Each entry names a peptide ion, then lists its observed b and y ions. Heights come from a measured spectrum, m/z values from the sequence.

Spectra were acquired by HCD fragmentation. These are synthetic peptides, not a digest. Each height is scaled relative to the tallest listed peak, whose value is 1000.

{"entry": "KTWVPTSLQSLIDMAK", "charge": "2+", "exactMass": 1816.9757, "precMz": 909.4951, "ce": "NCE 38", "peak_mz": [1303.693,464.217,218.150,515.298,349.190,777.417,577.301,147.113,230.150,416.229,690.385,1105.592,905.476,913.514,1018.560,612.350,1206.640,1041.573], "height": [1000,754,672,672,574,492,476,459,426,426,311,262,246,131,131,115,98,82], "ion": ["y12","y4","y2","b4","y3","y7","y5","y1","b2","b3","y6","y10","y8","b8","y9","b5","y11","b9"]}

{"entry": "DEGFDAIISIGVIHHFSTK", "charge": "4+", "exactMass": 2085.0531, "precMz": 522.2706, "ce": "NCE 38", "peak_mz": [619.320,756.379,513.280,1025.553,245.077,635.231,482.261,869.463,613.338,302.098,147.113,378.693,335.193,569.822,449.167,435.235,248.160,564.194,748.315,669.880,968.531,1225.669,1138.637], "height": [1000,940,830,820,590,550,540,510,480,460,420,380,360,350,310,290,280,160,150,130,110,60,50], "ion": ["y5","y6","y9^2","y9","b2","b6","y4","y7","y11^2","b3","y1","y6^2","y3","y10^2","b4","y7^2","y2","b5","b7","y12^2","y8","y11","y10"]}

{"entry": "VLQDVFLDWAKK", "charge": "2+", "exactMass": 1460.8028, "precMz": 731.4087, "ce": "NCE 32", "peak_mz": [907.504,1121.599,1249.658,532.324,213.160,760.435,1006.572,456.245,647.351,625.332,681.874,275.208,346.245,147.113,341.218,555.314,454.255,503.790,702.382,1362.742,561.303,815.466,930.493], "height": [1000,800,490,450,430,370,370,360,340,280,270,210,170,140,140,90,50,40,40,40,30,10,10], "ion": ["y7","y9","y10","y4","b2","y6","y8","b4","y5","y10^2","y11^2","y2","y3","y1","b3","b5","y7^2","y8^2","b6","y11","y9^2","b7","b8"]}

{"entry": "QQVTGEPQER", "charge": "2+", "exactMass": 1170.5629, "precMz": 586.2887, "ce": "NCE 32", "peak_mz": [816.385,529.273,715.337,915.453,257.124,175.119,658.315,356.193,408.696,304.162,432.220,458.230,1043.512], "height": [1000,940,710,640,240,100,100,70,40,30,20,20,20], "ion": ["y7","y4","y6","y8","b2","y1","y5","b3","y7^2","y2","y3","y8^2","y9"]}

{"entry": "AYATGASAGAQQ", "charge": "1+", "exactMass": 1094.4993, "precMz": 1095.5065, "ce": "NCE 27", "peak_mz": [561.263,821.379,750.342,693.320,949.437,535.251,622.283,790.369,474.231,275.135,689.321,464.214,861.406,632.300,403.194,407.193,306.145,346.172,235.108,147.076], "height": [1000,890,650,580,570,540,500,460,450,360,300,290,290,190,170,140,110,90,70,40], "ion": ["y6","b10","b9","b8","b11","b6","b7","y9","y5","y2","y8","b5","y10","y7","y4","b4","b3","y3","b2","y1"]}

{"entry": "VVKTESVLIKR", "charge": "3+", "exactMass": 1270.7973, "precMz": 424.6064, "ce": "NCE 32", "peak_mz": [529.382,945.573,416.298,175.119,537.338,715.482,844.525,303.214,473.290,628.450,644.361,265.195,199.144,586.872,422.766,743.430,358.245,208.653,314.729,557.329,428.287,322.684,327.239], "height": [1000,870,860,770,650,610,500,440,290,240,170,160,140,120,70,70,60,40,40,40,30,20,20], "ion": ["y4","y8","y3","y1","y9^2","y6","y7","y2","y8^2","y5","b6","y4^2","b2","y10^2","y7^2","b7","y6^2","y3^2","y5^2","b5","b4","b6^2","b3"]}

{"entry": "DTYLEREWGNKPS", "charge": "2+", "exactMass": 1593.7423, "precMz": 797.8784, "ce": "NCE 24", "peak_mz": [203.103,740.365,745.357,1093.495,1264.559,696.831,1392.654,331.198,907.416,380.145,502.262,1150.516,778.373,217.082,493.229,689.841,973.485,608.309,622.272,1102.528,1215.612,445.241,487.246,632.783,817.384,575.762], "height": [1000,390,320,260,230,200,180,170,170,140,120,110,80,70,70,70,50,40,40,30,30,20,20,20,20,10], "ion": ["y2","y12^2","b12^2","b8","b10","b11^2","b11","y3","b7","b3","y5","b9","b6","b2","b4","y11^2","y8","y10^2","b5","y9","y10","y4","y8^2","b10^2","y7","b9^2"]}

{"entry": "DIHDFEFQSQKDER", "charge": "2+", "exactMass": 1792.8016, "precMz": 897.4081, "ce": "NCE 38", "peak_mz": [304.162,366.177,1313.612,1428.639,1037.501,481.204,175.119,1166.544,762.374,890.433,783.353,757.315,419.188,628.273,547.283,675.342,657.310,1565.698,904.384,1032.442], "height": [1000,470,470,440,430,390,300,300,270,180,160,120,110,90,70,50,30,30,20,20], "ion": ["y2","b3","y10","y11","y8","b4","y1","y9","y6","y7","y12^2","b6","y3","b5","y4","y5","y10^2","y12","b7","b8"]}

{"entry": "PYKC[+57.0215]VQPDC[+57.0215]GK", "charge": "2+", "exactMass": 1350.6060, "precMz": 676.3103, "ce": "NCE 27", "peak_mz": [576.245,546.252,963.402,776.376,364.165,1091.497,627.784,261.123,803.372,389.218,704.303,988.456,549.249,648.317,204.134,1254.561,479.192,1148.486,147.113,1205.508,873.429,574.747], "height": [1000,830,700,540,440,380,330,310,280,250,230,230,220,220,100,90,50,50,40,30,20,10], "ion": ["y5","y9^2","y8","b6","y3","y9","y10^2","b2","y7","b3","y6","b8","b4","b5","y2","y10","y4","b9","y1","b10","b7","b9^2"]}

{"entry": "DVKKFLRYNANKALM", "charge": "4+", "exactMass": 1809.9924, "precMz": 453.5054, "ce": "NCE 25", "peak_mz": [150.058,554.654,532.973,516.960,597.327,447.576,582.830,739.417,618.361,774.936,263.142,576.317,462.274,675.370,670.861,493.281,412.568,525.808,215.103,388.889,540.785], "height": [1000,900,510,470,340,290,290,240,200,180,170,150,140,140,130,100,90,80,70,70,60], "ion": ["y1","b14^3","y13^3","b13^3","y10^2","y11^3","b9^2","b12^2","b5","b13^2","y2","y5","y4","b11^2","y11^2","b12^3","b10^3","b8^2","b2","b9^3","y9^2"]}

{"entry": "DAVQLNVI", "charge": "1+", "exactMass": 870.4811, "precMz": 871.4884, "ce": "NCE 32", "peak_mz": [286.140,414.198,187.071,527.282,740.394,231.170,641.325,458.297], "height": [1000,710,410,380,290,210,110,80], "ion": ["b3","b4","b2","b5","b7","y2","b6","y4"]}